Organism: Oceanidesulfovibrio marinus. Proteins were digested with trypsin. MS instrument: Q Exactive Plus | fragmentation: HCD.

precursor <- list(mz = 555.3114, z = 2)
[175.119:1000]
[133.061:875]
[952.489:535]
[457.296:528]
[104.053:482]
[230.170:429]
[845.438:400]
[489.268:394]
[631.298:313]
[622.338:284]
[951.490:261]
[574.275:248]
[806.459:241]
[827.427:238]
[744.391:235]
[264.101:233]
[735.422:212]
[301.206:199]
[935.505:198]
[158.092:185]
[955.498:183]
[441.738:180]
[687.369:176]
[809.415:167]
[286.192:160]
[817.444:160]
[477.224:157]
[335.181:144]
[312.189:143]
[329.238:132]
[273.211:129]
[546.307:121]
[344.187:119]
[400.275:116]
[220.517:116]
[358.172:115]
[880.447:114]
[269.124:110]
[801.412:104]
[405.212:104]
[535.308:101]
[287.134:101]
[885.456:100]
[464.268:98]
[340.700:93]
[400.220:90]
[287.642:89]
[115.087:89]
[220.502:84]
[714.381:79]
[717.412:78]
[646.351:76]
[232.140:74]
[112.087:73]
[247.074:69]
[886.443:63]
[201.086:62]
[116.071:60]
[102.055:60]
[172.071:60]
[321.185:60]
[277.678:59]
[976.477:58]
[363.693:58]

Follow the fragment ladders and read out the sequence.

In neutral form, the 2+ precursor at m/z 555.3114 has a mass of 1108.608 Da.

y-ion series, C-terminus onward, starting at 19.018 (water plus a proton):
y1 175.119: +156.101 = R
y? 646.351: +471.232 = a gap that this step does not resolve
y? 809.415: +163.064 = Y
The gap from the last y ion to the whole peptide (MH+) is 300.20, which corresponds to A with the terminal +229.16

For the b series, read from the N-terminus and start from a proton (1.007):
b1 301.206: +300.199 = A with the terminal +229.16
b2 464.268: +163.062 = Y
b3 535.308: +71.040 = A
b4 622.338: +87.030 = S
b5 735.422: +113.084 = L/I
b6 806.459: +71.037 = A
b7 935.505: +129.046 = E
Last b ion to MH+ minus water: 156.10 = R

Sequence matched: [TMT6plex]-AYASLAER (theoretical mass 1108.608 Da). The masses do not tell L from I, so that choice is not read from the ladders.

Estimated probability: 0.99
Peaks accounted for: immonium E at 102.055; immonium R-NH3 at 112.087; y1-NH3 at 158.092; y1 at 175.119; whole tag at 230.170; a1 at 273.211; y2-NH3 at 287.134; b1 at 301.206; y3-NH3 at 358.172; y7 2+ at 405.212; b2 at 464.268; b3 at 535.308; precursor-H2O 2+ at 546.307; b4 at 622.338; y6 at 646.351; b5-H2O at 717.412; b5 at 735.422; b6 at 806.459; y7 at 809.415; b7 at 935.505